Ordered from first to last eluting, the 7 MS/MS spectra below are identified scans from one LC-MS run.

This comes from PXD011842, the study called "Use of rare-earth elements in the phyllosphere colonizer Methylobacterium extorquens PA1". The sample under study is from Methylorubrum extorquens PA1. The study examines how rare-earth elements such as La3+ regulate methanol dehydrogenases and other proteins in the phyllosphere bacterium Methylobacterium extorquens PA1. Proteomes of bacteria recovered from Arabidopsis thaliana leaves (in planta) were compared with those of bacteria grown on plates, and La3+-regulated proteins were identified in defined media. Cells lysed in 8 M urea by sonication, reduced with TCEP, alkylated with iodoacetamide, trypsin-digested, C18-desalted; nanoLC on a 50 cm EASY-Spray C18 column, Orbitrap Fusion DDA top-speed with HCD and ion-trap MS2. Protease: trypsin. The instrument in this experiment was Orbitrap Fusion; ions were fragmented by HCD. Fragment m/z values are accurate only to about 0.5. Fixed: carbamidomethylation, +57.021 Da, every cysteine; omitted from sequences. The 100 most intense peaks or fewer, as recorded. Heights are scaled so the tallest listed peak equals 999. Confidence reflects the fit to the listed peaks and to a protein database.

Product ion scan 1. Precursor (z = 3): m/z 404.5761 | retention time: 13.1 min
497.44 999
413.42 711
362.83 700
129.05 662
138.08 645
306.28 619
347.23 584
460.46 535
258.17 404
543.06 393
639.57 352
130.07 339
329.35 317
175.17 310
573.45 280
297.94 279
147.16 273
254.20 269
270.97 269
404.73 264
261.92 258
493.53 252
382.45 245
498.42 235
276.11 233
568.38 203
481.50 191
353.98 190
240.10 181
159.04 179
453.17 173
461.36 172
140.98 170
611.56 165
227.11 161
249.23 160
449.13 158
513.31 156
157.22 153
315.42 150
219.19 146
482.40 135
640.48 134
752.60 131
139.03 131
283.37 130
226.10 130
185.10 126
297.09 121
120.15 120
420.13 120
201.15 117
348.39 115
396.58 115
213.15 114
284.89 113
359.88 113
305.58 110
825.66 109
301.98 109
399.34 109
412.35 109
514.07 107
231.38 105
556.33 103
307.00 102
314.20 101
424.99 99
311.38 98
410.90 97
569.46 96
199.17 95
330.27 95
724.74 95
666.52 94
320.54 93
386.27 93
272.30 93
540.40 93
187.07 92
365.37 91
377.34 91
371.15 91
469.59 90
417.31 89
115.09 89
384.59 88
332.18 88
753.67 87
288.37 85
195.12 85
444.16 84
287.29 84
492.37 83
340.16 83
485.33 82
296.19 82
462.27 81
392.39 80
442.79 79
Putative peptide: RPKDAAIIAEK
Confidence: firm
Runners-up: none
Theoretical neutral mass: 1210.7034 Da | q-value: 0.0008 | Species: Methylorubrum extorquens
Peak assignments: 129.05 a1 or y1-H2O, 147.16 y1, 254.20 b2, 284.89 b5++, 287.29 y5++, 320.54 b6++ or y9+++, 347.23 y3, 382.45 b3, 460.46 y4, 461.36 y4 isotope, 497.44 b4, 498.42 b4 isotope, 568.38 b5, 569.46 b5 isotope, 573.45 y5, 639.57 b6, 640.48 b6 isotope, 752.60 b7

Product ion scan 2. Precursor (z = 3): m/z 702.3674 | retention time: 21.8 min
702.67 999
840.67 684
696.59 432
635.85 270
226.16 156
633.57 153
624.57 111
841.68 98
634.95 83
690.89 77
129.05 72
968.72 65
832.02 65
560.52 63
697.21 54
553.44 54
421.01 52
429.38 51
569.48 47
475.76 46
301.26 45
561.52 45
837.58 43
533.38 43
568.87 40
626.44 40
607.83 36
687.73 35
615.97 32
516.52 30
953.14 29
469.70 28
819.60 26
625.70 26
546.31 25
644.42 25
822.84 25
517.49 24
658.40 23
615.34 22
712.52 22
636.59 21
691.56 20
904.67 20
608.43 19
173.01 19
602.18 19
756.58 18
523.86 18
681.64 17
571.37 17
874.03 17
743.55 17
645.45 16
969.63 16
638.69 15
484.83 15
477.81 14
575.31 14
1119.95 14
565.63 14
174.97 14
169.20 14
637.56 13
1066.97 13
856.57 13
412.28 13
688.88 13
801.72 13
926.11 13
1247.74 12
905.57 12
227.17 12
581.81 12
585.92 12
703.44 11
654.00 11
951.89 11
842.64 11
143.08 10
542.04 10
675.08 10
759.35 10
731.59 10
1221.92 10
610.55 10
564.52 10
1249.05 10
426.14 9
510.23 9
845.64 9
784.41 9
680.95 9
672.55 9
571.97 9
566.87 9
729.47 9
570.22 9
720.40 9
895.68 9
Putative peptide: EAPKPAKDYHQPVQGNLGR
Confidence: firm
Runners-up: none
Theoretical neutral mass: 2104.0814 Da | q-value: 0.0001 | Species: Methylorubrum extorquens
Peak assignments: 421.01 y8++, 484.83 y9++, 516.52 y5, 553.44 y10++, 560.52 b10-H2O++, 569.48 b10++, 624.57 b11-H2O++, 633.57 b11++, 634.95 y11++, 635.85 y17+++, 644.42 y6, 696.59 precursor-H2O+++, 743.55 y7, 756.58 y13++, 819.60 b8-H2O, 837.58 b8, 840.67 y8 or y15++, 904.67 y16++, 953.14 y17++, 968.72 y9, 969.63 y9 isotope

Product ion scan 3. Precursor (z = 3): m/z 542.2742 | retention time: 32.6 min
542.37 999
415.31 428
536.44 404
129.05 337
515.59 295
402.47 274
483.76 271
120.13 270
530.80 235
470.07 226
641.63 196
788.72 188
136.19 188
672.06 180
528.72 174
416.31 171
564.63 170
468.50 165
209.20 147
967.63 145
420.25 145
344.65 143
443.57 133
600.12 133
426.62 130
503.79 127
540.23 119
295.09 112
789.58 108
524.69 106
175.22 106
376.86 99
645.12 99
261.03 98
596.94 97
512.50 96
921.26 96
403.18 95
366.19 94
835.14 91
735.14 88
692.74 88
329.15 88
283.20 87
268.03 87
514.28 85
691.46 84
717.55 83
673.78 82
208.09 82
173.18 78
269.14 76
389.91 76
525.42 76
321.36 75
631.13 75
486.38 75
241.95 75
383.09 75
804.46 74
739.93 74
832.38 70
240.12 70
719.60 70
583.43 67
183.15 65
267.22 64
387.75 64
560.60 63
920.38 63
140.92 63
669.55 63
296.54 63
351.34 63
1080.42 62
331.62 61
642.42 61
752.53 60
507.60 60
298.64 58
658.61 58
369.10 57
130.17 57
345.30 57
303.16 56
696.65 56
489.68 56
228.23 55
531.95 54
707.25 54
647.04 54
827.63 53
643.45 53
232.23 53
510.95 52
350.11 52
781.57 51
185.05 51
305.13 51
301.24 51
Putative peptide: QPGTGHQDYILPGNK
Confidence: firm
Runners-up: none
Theoretical neutral mass: 1623.8005 Da | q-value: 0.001
Peak assignments: 136.19 Y immonium, 283.20 b3, 403.18 y7++, 415.31 y4, 524.69 y9++, 528.72 y5, 536.44 precursor-H2O+++, 641.63 y6, 672.06 y12++

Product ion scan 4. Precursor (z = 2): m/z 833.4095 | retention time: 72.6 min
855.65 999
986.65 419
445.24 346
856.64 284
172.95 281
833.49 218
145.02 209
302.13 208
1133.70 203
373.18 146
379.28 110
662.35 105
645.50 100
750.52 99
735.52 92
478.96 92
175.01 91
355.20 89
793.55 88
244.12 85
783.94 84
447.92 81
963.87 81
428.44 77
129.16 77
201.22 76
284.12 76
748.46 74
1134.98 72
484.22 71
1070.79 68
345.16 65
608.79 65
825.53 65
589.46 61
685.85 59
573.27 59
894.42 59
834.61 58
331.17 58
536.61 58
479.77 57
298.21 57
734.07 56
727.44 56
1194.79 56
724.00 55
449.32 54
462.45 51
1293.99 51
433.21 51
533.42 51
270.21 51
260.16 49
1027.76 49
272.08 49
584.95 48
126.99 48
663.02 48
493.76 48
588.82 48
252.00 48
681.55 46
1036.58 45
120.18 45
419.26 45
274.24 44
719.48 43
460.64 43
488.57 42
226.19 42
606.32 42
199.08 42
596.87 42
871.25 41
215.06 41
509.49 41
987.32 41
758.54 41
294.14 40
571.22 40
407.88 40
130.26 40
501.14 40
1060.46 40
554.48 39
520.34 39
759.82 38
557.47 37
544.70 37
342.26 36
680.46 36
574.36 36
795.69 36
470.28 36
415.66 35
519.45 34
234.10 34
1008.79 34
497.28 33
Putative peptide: TAEACFMPLTVGGGVR
Confidence: firm
Runners-up: none
Theoretical neutral mass: 1664.8014 Da | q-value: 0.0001 | Species: Methylorubrum extorquens
Peak assignments: 120.18 F immonium, 145.02 a2, 172.95 b2, 175.01 y1, 284.12 b3-H2O, 302.13 b3, 331.17 y3, 345.16 a4, 355.20 b4-H2O, 373.18 b4, 445.24 y5, 645.50 y7, 662.35 b6-H2O, 758.54 y8, 793.55 b7-H2O, 855.65 y9, 856.64 y9 isotope, 986.65 y10, 1133.70 y11

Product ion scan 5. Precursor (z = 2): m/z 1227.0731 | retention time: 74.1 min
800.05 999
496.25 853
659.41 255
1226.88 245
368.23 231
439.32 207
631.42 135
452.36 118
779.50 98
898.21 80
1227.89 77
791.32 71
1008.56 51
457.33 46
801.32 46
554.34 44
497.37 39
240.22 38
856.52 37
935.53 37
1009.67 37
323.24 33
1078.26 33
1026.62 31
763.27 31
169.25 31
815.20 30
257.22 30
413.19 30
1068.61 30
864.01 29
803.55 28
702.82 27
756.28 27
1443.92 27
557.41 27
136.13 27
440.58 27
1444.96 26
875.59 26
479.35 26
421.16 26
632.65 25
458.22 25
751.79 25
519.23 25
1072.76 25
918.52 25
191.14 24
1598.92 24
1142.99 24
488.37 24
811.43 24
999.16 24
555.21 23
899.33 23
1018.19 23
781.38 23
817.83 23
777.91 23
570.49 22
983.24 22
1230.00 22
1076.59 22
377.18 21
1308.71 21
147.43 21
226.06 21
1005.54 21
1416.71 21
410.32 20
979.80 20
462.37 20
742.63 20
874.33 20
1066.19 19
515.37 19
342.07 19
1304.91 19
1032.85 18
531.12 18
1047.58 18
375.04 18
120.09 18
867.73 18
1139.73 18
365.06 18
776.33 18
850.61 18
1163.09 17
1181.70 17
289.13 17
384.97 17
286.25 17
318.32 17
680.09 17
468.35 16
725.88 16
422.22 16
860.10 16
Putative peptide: (pyro)-QQQAGYPVPPQEPDNGPIDYTR
Confidence: firm
Runners-up: none
Theoretical neutral mass: 2452.1295 Da | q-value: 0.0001
Peak assignments: 136.13 Y immonium, 240.22 b2, 368.23 b3, 439.32 y3 or b4, 479.35 b5-NH3, 496.25 b5, 497.37 b5 isotope, 554.34 y4, 631.42 a6, 659.41 b6, 756.28 b7, 800.05 y14++, 803.55 y7-H2O, 898.21 y16++, 918.52 y8-NH3, 1598.92 y14

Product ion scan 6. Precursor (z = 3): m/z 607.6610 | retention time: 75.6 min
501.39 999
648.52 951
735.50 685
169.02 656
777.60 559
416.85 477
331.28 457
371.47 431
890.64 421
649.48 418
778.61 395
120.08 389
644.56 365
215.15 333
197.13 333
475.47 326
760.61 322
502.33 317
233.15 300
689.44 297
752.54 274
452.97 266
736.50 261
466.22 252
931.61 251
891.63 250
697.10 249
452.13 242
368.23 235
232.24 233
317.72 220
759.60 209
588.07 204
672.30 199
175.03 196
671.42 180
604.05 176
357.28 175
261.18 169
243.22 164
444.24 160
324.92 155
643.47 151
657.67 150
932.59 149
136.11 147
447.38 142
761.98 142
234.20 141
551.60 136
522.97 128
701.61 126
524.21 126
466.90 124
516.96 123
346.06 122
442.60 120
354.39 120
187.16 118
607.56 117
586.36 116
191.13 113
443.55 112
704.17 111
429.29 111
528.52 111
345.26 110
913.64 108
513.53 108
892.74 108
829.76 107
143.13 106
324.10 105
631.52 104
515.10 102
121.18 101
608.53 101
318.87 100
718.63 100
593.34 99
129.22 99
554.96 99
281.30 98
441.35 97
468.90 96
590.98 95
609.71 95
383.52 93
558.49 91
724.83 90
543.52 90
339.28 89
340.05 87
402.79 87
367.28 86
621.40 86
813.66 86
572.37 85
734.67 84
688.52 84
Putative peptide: FIKDACPVIEFGLVGR
Confidence: firm
Runners-up: none
Theoretical neutral mass: 1819.9655 Da | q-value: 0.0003 | Species: Methylorubrum extorquens
Peak assignments: 120.08 F immonium, 232.24 y2, 233.15 a2, 261.18 b2, 331.28 y3, 416.85 b7++, 501.39 y5, 502.33 y5 isotope, 522.97 b9++, 631.52 y6-NH3, 648.52 y6, 649.48 y6 isotope, 689.44 b12++, 735.50 b6, 736.50 b6 isotope, 777.60 y7, 890.64 y8, 891.63 y8 isotope, 931.61 b8, 932.59 b8 isotope

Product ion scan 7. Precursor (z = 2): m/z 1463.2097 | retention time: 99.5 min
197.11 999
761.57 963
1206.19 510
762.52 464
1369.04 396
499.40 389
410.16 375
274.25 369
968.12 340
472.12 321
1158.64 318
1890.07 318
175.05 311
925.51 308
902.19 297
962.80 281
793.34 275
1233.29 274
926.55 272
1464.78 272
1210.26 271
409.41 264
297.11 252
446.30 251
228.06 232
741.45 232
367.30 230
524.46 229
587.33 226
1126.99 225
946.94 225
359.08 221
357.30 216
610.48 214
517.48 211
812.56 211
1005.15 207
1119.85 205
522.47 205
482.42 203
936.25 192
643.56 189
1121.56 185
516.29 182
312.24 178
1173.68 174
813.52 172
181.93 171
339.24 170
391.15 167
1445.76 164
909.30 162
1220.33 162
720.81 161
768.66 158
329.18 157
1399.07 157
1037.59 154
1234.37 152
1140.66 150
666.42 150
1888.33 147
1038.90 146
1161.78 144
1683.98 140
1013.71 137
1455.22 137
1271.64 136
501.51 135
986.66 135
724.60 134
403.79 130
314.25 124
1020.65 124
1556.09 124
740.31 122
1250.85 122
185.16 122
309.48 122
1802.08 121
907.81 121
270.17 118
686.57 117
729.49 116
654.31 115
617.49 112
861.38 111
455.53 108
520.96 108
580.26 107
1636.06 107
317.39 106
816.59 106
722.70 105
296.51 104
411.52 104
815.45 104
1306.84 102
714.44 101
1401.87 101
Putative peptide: ASGTEAPVVLLSPACASYDQFPNFEVR
Confidence: good
Runners-up: none
Theoretical neutral mass: 2924.4015 Da | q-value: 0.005 | Species: Methylorubrum extorquens
Peak assignments: 175.05 y1, 274.25 y2, 317.39 b4, 446.30 b5, 499.40 b6-H2O, 517.48 b6, 761.57 y6, 762.52 y6 isotope, 812.56 b9, 925.51 b10, 1020.65 b11-H2O, 1038.90 b11, 1401.87 y11, 1890.07 b19